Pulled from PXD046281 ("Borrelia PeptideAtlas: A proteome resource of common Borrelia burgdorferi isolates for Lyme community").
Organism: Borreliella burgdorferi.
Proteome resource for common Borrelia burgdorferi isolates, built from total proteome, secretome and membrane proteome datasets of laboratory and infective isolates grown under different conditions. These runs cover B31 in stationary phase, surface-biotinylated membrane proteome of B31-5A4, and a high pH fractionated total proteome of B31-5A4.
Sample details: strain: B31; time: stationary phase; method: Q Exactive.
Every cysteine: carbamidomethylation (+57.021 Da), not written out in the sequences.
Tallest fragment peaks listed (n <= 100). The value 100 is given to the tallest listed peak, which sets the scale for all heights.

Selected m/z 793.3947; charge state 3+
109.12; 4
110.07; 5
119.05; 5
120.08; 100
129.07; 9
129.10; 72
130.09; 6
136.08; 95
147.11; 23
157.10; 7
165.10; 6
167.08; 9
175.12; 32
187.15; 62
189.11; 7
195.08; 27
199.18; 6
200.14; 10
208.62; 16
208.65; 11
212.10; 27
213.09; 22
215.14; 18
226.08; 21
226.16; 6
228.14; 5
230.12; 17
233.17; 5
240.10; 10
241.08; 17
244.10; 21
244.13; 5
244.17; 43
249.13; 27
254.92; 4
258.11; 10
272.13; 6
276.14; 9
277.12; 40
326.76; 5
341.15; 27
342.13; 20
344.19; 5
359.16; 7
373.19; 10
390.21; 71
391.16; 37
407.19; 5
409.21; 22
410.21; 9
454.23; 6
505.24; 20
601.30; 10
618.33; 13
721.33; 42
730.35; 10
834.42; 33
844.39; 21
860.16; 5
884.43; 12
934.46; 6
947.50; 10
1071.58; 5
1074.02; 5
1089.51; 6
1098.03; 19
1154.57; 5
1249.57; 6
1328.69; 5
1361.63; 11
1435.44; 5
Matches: unknown
Neutral mass: 2377.162 Da